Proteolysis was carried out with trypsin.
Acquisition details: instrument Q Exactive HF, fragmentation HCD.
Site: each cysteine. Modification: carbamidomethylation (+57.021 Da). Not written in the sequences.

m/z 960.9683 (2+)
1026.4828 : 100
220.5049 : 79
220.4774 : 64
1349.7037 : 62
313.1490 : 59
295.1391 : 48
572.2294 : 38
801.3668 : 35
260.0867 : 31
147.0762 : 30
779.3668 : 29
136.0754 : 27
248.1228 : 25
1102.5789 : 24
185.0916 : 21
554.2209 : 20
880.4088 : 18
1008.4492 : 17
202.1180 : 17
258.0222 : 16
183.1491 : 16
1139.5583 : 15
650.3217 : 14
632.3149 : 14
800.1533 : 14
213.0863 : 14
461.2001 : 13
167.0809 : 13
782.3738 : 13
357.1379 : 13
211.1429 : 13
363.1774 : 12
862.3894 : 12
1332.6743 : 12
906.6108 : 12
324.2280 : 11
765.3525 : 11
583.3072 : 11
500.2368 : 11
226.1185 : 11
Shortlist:
1. SGDPSQPLLPQHSSLETQ (0.90)
PTMs: none
Calculated monoisotopic mass: 1919.9225 Da
Error: -0.2 ppm
Backbone bonds with an ion: 8 of 17
Measured neutral mass: 1919.922 Da
Termini: one end was not made by the enzyme
Residues the ladder does not order: S1-D3, S5-Q6, P7-L8, P10-Q11, H12-E16
Ion assignments: y1 at 147.0762, y2 at 248.1228, b3 at 260.0867, int PSQ-H2O at 295.1391, int PSQ at 313.1490, int PLL at 324.2280, b4 at 357.1379, int PQH at 363.1774, b6-H2O at 554.2209, b6 at 572.2294, int PQHSSL at 650.3217, b8 at 782.3738, y7 at 801.3668, y9 at 1026.4828, y10 at 1139.5583, y12-NH3 at 1332.6743, y12 at 1349.7037